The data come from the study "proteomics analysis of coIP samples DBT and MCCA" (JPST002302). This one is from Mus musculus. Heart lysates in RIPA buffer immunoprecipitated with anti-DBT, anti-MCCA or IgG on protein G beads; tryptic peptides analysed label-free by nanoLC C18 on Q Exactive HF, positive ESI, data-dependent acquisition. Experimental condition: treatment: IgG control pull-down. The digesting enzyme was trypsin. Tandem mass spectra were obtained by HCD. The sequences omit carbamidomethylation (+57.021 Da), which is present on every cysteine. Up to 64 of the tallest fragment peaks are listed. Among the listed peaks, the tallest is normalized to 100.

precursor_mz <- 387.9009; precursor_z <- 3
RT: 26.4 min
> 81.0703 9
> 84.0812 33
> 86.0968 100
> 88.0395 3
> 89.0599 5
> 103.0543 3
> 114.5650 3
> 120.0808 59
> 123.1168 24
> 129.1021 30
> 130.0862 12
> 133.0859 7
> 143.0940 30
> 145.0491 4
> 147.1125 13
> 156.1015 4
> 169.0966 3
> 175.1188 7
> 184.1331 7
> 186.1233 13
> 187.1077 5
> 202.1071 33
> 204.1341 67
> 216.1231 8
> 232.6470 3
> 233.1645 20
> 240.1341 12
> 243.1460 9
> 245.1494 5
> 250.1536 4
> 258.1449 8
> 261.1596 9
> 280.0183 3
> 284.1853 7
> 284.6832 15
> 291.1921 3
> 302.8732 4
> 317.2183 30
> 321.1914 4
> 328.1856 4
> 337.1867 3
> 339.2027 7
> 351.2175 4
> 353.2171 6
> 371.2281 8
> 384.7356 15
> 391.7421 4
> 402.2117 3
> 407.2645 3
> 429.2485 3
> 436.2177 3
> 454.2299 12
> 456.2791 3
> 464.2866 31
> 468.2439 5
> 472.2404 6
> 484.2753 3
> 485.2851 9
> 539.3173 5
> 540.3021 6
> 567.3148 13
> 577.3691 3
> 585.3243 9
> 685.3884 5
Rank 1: EKVDLLFLGK, probability 0.99
Mods: none
Mass error: +0.3 ppm
Matched intensity: 64%
Measured neutral mass: 1160.681 Da
Stretches of unproven order: E1-K2, V3-D4
What each peak is: 84.0812 [imm(K-NH3)]; 86.0968 [imm(L/I)]; 88.0395 [imm(D)]; 120.0808 [imm(F)]; 129.1021 [y1-H2O]; 130.0862 [y1-NH3]; 147.1125 [y1]; 186.1233 [y2-H2O]; 187.1077 [y2-NH3]; 204.1341 [y2]; 232.6470 [y4^2]; 233.1645 [internal LF-CO]; 240.1341 [b2-H2O]; 258.1449 [b2]; 261.1596 [internal LF]; 317.2183 [y3]; 328.1856 [internal VDL]; 339.2027 [b3-H2O]; 454.2299 [b4-H2O]; 456.2791 [internal KVDL]; 464.2866 [y4]; 472.2404 [b4]; 567.3148 [b5-H2O]; 577.3691 [y5]; 585.3243 [b5]